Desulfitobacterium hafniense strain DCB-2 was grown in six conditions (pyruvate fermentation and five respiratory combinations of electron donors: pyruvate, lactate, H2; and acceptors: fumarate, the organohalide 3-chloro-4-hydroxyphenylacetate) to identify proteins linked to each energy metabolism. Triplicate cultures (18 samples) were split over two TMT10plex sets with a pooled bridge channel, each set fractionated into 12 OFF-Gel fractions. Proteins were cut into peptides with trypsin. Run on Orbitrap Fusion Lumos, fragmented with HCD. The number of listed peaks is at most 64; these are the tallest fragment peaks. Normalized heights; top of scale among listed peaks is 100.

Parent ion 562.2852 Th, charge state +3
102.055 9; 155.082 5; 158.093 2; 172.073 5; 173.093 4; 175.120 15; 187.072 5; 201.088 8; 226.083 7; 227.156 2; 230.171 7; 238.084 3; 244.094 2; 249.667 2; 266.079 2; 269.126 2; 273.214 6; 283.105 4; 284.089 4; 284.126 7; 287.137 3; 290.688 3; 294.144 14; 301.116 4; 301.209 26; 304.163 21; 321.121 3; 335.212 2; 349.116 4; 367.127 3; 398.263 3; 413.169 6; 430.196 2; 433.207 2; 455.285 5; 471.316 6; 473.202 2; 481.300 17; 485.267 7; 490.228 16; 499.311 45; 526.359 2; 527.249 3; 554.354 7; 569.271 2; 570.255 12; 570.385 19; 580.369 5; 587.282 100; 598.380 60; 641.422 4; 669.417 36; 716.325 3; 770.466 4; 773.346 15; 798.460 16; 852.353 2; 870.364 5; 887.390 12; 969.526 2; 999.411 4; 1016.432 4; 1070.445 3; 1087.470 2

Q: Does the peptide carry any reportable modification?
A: Yes, report a TMT 6/10/11-plex tag on the N-terminus.

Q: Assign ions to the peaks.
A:
y1 +R: 175.120
y2 +E: 304.163
y3 +E: 433.207
y4 +G: 490.228
y5 +P: 587.282
y5++: 294.144
y6 +E: 716.325
y7 +G: 773.346
y8 +N: 887.390
y9 +E: 1016.432
y10 +A: 1087.470
b1 +[+229.1629]-A: 301.209
b2 +P: 398.263
b3 +T: 499.311
b4 +V: 598.380
b5 +A: 669.417
b6 +E: 798.460
b8 +NG: 969.526
y1-NH3: 158.093
y2-NH3: 287.137
y4-NH3: 473.202
y5-H2O: 569.271
y5-NH3: 570.255
y8-NH3: 870.364
y9-NH3: 999.411
y10-NH3: 1070.445
b3-H2O: 481.300
b4-H2O: 580.369
a1: 273.214
a3: 471.316
a4: 570.385
a5: 641.422
a6: 770.466
int PG: 155.082
int NG: 172.073
int AE-CO: 173.093
int GE: 187.072
int AE: 201.088
int EN-H2O: 226.083
int EN: 244.094
int ENG-H2O: 283.105
int GEP: 284.126
int ENG: 301.116
int EPGE: 413.169
Imm-E: 102.055
intact tag: 230.171

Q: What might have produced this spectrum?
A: [+229.1629]-APTVAENGEPGEER
Estimated confidence: 99%

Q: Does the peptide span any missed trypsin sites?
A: Zero.